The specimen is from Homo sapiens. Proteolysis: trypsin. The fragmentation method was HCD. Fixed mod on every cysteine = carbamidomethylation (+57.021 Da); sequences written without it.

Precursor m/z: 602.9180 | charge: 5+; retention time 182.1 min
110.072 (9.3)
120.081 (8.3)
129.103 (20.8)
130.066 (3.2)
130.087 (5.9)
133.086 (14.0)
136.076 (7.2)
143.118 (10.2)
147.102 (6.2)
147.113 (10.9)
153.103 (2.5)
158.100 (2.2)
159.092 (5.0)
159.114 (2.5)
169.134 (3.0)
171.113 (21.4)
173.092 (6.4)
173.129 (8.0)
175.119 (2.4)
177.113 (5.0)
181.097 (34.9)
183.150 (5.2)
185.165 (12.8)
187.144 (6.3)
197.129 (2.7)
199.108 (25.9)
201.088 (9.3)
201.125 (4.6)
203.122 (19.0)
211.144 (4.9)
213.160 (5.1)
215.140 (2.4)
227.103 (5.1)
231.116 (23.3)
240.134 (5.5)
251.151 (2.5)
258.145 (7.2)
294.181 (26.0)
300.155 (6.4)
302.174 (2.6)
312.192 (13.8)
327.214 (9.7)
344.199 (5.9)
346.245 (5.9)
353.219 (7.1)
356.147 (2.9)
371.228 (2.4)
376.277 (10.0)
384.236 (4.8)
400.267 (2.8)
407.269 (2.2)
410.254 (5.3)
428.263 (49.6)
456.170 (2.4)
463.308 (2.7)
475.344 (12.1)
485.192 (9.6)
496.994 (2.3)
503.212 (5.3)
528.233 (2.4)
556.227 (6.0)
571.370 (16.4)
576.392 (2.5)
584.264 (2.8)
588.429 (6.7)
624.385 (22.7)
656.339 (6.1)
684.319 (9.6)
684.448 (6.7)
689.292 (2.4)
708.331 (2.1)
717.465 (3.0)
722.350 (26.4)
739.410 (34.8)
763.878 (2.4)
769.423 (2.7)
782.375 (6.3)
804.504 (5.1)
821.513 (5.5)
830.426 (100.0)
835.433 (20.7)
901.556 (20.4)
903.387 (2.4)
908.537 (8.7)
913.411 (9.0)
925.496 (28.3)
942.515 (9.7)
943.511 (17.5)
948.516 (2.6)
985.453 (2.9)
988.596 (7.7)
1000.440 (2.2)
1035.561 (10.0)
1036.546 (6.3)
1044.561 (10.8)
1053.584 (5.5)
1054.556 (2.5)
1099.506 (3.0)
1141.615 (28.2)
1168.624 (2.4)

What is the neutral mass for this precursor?
3009.554 Da, which is the difference m/z − 1.00728 multiplied by 5.

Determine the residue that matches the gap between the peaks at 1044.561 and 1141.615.
Observed difference: 97.054. Matching residue: proline (P). Residue mass: 97.053.

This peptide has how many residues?
Residue count: 27.

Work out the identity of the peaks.
y1 +K: 147.11
y3 +AK: 346.25
y7: 830.43
y8 +I: 943.51
y9 +T: 1044.56
y10 +P: 1141.62
b3 +RVA: 327.21
b4 +T: 428.26
b6 +PV: 624.39
b7 +D: 739.41
b8 +W: 925.50
b9 +K: 1053.58
b10 +D: 1168.62
b14^2: 763.88
b18^3: 656.34
y1-H2O: 129.10
y1-NH3: 130.09
b4-H2O: 410.25
a4: 400.27
LPT-H2O internal: 294.18
LPT internal: 312.19
MVL internal: 344.20
PEE internal: 356.15
PEEE internal: 485.19
PEEEA internal: 556.23
PEEEAK internal: 684.32
Imm-W: 159.09

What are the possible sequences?
RVATPVDWKDGDSVMVLPTIPEEEAKK, probability 99%

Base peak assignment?
m/z 830.426 represents y7, namely the last 7 residues (PEEEAKK), charge 1+.

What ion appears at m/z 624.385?
Peak at m/z 624.385, assigned b6: the first 6 residues (RVATPV), charge 1+.